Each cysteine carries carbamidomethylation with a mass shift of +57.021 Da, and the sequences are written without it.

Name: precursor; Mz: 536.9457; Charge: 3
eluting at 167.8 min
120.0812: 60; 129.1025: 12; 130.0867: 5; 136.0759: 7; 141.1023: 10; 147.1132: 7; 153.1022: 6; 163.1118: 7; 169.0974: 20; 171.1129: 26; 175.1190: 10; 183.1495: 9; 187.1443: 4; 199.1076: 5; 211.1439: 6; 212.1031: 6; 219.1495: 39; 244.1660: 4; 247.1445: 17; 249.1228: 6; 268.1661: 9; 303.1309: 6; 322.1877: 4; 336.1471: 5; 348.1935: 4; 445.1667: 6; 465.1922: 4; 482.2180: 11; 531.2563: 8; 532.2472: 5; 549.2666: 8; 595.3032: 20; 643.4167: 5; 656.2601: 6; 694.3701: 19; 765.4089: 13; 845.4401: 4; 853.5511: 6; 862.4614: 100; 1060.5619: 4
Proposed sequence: VFTSNPTPAVLCFR
Est. probability: 0.99
Mass error: +1.4 ppm | Share of listed intensity explained: 80% | Source protein: F-BAR domain only protein 2 (FCHO2, Q0JRZ9) | Organism: Homo sapiens | Observed mass: 1607.815 Da | Residues whose order the peaks leave open: V1-F2, S4-N5, P6-T7
Peak labels:
175.1190 y1+
322.1877 y2+
482.2180 y3+
595.3032 y4+
694.3701 y5+
765.4089 y6+
862.4614 y7+
1060.5619 y9+
247.1445 b2+
348.1935 b3+
549.2666 b5+
465.1922 y3-NH3+
845.4401 y7-NH3+
531.2563 b5-H2O+
219.1495 a2+
141.1023 internal PA-CO
169.0974 internal PA
171.1129 internal AV
199.1076 internal PT
212.1031 internal NP
249.1228 internal FT
268.1661 internal PAV
303.1309 internal TSN
120.0812 imm F

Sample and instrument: This one is from Homo sapiens. The proteins were cleaved with trypsin. Peptides were fragmented with HCD.